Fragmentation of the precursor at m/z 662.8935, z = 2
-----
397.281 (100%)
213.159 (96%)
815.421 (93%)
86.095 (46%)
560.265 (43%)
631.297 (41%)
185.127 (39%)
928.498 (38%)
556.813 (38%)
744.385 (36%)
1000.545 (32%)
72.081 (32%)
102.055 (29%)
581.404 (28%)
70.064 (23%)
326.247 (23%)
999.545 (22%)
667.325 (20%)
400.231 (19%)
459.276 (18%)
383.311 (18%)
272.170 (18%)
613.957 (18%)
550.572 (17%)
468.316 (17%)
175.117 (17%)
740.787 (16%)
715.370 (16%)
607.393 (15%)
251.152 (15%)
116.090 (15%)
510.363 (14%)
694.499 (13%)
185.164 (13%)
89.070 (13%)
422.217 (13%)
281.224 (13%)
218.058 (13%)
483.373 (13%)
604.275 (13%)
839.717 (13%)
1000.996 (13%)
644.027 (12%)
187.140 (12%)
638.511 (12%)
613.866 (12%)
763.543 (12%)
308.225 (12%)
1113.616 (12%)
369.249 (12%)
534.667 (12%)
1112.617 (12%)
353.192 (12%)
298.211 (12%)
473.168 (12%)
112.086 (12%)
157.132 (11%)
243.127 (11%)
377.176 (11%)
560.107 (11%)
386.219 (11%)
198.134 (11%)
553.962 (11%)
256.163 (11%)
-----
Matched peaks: 175.117 (y1 +R), 272.170 (y2 +P), 400.231 (y3 +Q), 560.265 (y4 +C(cam)), 631.297 (y5 +A), 744.385 (y6 +L), 815.421 (y7 +A), 928.498 (y8 +I), 999.545 (y9 +A), 1112.617 (y10 +I), 556.813 (y10++), 213.159 (b2 +VL), 326.247 (b3 +I), 397.281 (b4 +A), 510.363 (b5 +I), 581.404 (b6 +A), 694.499 (b7 +L), 185.164 (a2), 157.132 (int IA-CO), 185.127 (int IA), 298.211 (int LIA), 369.249 (int IAIA), 70.064 (immonium P), 72.081 (immonium V), 86.095 (immonium L/I), 112.086 (immonium R-NH3), 1113.616 (y10 13C)
Suggested sequence: VLIAIALAC(cam)QPR - firm
PTMs: carbamidomethylation on C9
Formula: C59H105N17O15S
Theoretical neutral mass: 1323.7697 Da
Bond coverage: 10 of 11
Neutral mass: 1323.772 Da
Residues the ladder does not order: V1-L2

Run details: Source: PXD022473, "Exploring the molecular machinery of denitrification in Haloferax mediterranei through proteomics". Organism of origin: Haloferax mediterranei ATCC 33500. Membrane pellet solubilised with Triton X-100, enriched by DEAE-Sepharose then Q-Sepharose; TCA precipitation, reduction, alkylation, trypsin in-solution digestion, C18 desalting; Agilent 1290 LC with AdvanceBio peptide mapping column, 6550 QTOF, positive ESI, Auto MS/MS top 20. Sample conditions: strain: R-4 (ATCC 33500); material: membrane fraction (detergent micelles); genotype: wild type; treatment: anaerobic with 50 mM nitrate (denitrifying); time: 6 days anaerobic incubation; medium: 20% salt water with 0.5% yeast extract; extract: Triton X-100 solubilised membrane proteins; method: reversed-phase peptide LC, positive ESI QTOF, Auto MS/MS. The proteins had been digested by trypsin. Fragmentation used: CID.